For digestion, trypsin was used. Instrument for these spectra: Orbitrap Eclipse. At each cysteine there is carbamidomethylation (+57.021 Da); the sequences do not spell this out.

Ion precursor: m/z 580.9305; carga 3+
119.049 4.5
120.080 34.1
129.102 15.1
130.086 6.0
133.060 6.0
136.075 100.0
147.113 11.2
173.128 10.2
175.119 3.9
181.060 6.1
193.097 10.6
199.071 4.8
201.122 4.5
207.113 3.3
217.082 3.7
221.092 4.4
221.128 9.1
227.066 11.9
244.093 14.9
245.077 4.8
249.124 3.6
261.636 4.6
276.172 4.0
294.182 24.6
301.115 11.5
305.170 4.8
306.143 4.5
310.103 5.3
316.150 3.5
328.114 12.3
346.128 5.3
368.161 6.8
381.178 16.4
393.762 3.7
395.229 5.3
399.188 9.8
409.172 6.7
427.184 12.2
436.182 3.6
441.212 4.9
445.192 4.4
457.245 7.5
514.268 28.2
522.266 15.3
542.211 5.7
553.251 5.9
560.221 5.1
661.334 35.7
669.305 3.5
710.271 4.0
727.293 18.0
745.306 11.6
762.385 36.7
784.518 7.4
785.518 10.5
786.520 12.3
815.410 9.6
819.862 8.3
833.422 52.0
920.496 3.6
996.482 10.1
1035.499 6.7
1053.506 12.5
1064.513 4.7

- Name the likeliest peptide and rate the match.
  EDTVDQGYATFGYFK
Confidence in the match: 99%
Could also be: n/a

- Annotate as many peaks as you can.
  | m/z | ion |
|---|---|
| 136.075 | Imm-Y |
| 833.422 | y7 |
| 762.385 | y6 |
| 661.334 | y5 |
| 120.080 | Imm-F |
| 514.268 | y4 |
| 294.182 | y2 |
| 727.293 | b7-H2O |
| 129.102 | y1-H2O |
| 244.093 | int(DQ) |
| 1053.506 | y9 |
| 328.114 | b3-H2O |
| 427.184 | b4-H2O |
| 227.066 | b2-H2O |
| 745.306 | b7 |
| 301.115 | int(DQG) |
| 147.113 | y1 |
| 193.097 | int(GY-CO) |
| 173.128 | int(TV-CO) |
| 996.482 | y8 |
| 815.410 | y7-H2O |
| 457.245 | y3 |
| 368.161 | int(FGY) |
| 1035.499 | y9-H2O |
| 130.086 | y1-NH3 |
| 542.211 | b5-H2O |
| 346.128 | b3 |
| 560.221 | b5 |
| 245.077 | b2 |
| 306.143 | int(TFG) |
| 201.122 | int(TV) |
| 445.192 | b4 |
| 221.092 | int(GY) |
| 276.172 | y2-H2O |
| 217.082 | a2 |
| 249.124 | y4-NH3²⁺ |
| 316.150 | int(DTV) |

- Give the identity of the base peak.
  The ion Imm-Y gives the peak at m/z 136.075; it corresponds to the immonium ion of tyrosine.

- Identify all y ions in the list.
  y1, y2, y3, y4, y5, y6, y7, y8 and y9.

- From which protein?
  ATP-dependent zinc metalloprotease FTSH 12 (KIW84_044279, A0A9D4XHG0, Pisum sativum), residues 789 to 803.

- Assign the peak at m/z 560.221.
  The signal at m/z 560.221 corresponds to b5, namely the first 5 residues (EDTVD), charge 1+.